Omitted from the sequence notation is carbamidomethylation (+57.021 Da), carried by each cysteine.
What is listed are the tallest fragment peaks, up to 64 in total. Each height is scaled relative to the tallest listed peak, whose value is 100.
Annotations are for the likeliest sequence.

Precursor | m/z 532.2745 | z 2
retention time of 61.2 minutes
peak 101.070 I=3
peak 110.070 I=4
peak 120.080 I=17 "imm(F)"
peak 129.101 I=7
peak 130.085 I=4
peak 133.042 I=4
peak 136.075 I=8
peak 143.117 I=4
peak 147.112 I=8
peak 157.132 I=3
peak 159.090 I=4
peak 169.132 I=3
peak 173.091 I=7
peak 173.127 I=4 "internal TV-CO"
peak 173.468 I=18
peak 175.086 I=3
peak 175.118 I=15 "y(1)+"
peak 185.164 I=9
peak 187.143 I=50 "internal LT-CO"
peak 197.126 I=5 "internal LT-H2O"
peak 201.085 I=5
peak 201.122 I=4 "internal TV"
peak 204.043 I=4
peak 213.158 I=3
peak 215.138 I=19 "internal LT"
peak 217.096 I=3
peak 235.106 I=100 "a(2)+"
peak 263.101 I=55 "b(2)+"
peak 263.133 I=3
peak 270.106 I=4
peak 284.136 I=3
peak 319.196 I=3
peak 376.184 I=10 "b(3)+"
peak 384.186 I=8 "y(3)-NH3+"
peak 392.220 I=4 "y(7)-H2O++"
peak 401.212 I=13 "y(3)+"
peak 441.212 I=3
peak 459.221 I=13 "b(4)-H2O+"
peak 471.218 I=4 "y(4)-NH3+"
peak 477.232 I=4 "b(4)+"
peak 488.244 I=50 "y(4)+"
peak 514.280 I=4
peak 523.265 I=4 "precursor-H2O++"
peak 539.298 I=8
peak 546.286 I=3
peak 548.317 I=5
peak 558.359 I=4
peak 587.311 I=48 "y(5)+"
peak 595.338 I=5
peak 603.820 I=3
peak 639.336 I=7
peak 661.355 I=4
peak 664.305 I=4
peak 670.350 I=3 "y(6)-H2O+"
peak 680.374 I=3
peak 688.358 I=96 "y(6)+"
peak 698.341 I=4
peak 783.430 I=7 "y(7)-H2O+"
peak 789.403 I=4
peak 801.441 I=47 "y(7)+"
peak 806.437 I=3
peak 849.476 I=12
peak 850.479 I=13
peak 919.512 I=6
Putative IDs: {"DFLTVSPER": "99%"}
PTMs: none; Chemical formula: C47H74N12O16; Matched intensity: 73%; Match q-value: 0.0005; Source protein: Dolichyl-diphosphooligosaccharide--protein glycosyltransferase subunit DAD1 (H4Q32_004552, A0ABQ8MYM0); Protein's organism: Labeo rohita; Observed mass: 1062.534 Da; Stretches of unproven order: D1-F2, P7-E8

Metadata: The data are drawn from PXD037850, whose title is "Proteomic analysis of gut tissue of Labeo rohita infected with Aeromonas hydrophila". Derived from Labeo rohita. Recorded for this sample: material: intestine tissue; treatment: vehicle (PBS injection); time: 48 hours post infection. enzyme=trypsin. Fragmentation: HCD; instrument: Orbitrap Fusion.